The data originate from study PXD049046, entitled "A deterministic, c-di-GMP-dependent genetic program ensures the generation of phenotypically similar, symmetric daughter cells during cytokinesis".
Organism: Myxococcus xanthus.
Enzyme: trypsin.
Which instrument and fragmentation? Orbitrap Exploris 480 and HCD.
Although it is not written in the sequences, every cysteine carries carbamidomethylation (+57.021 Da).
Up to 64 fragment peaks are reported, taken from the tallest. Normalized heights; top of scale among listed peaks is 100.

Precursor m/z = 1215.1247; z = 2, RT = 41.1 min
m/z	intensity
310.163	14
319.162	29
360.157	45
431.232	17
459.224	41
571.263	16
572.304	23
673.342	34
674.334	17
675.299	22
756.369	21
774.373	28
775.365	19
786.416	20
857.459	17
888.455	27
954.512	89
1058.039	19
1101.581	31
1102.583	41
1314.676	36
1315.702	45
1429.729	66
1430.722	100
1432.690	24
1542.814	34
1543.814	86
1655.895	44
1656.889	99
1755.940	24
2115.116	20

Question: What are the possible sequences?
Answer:
1) SVEPDFVLIDVNFPALK[Biotin]GDK (prob. 90%)

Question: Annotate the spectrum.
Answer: y3 +GDK at 319.162, y4 +K[Biotin] at 673.342, y5 +L at 786.416, y6 +A at 857.459, y7 +P at 954.512, y8 +F at 1101.581, y10 +VN at 1314.676, y11 +D at 1429.729, y12 +I at 1542.814, y13 +L at 1655.895, b6 at 675.299, b7 +V at 774.373, b7-H2O at 756.369, internal PDF at 360.157, internal PDFV at 459.224, y8 isotope at 1102.583, y11 isotope at 1430.722

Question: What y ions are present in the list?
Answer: y3, y4, y5, y6, y7, y8, y10, y11, y12 and y13.

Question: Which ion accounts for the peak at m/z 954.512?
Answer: Assignment for m/z 954.512: y7, i.e. the last 7 residues (PALKGDK), charge 1+.

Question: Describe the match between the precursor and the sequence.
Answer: The error is 0.0 ppm relative to the theoretical m/z of 1215.1247.

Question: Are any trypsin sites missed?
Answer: Zero.